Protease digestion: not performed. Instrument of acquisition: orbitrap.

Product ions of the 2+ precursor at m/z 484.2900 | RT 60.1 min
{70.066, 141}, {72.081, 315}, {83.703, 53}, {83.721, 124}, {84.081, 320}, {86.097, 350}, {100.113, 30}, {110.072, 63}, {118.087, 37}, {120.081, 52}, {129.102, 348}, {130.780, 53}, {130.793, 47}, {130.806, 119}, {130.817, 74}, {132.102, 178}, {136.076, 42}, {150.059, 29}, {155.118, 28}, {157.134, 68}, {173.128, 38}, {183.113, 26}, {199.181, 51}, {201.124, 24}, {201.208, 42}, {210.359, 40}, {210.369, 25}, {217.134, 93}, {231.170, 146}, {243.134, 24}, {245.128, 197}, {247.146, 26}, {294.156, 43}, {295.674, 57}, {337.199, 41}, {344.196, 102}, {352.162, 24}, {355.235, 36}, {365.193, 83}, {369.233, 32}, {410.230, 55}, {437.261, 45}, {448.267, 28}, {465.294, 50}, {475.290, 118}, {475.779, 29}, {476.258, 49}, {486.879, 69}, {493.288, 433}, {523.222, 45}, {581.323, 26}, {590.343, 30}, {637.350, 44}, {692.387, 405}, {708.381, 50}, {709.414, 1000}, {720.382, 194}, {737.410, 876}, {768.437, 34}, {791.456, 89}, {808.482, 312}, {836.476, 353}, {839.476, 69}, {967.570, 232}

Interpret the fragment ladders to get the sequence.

Precursor record: m/z 484.2900 | charge 2+ | neutral mass 966.565 Da.

Take water plus a proton (19.018) as the start and read the y series from the C-terminus:
y1 132.102: +113.084 = L/I
y2 231.170: +99.068 = V
y4 475.290: +244.120 = a gap, perhaps F + P, or L/I + M
y(n) 768.437: +293.147 = a gap, perhaps H + R
y(n) 839.476: +71.039 = A
Last y -> MH+ (whole peptide): 128.10 = K

Beginning at a proton (1.007), read the b ions from the N-terminus:
b(n) 493.288: +492.281 = a gap of unknown composition
b(n) 590.343: +97.055 = P
b(n) 737.410: +147.067 = F
b(n) 836.476: +99.066 = V
Last b ion to MH+ minus water: 113.09 = L/I

These steps get as far as KA[293.147]PFVL, leaving the gaps open. Any L could be I.

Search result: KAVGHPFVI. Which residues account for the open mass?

VGH accounts for the 293.147 gap (calc. 293.149).
Whole peptide: calculated 966.565 Da, measured 966.565.

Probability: 0.99
Assignments: Imm-P at 70.066; Imm-V at 72.081; Imm-K-NH3 at 84.081; Imm-L/I at 86.097; Imm-H at 110.072; Imm-F at 120.081; y1 at 132.102; b2-NH3 at 183.113; int(PF-CO) at 217.134; y2 at 231.170; int(PF) at 245.128; b5(2+) at 247.146; int(VGH) at 294.156; b6(2+) at 295.674; int(PFV) at 344.196; int(AVGH) at 365.193; b8-NH3(2+) at 410.230; a5 at 465.294; y4 at 475.290; parent-NH3(2+) at 475.779; b5-NH3 at 476.258; b5 at 493.288; b6 at 590.343; a7 at 709.414; b7-NH3 at 720.382; b7 at 737.410; y7 at 768.437; a8 at 808.482; b8 at 836.476; y8 at 839.476; parent at 967.570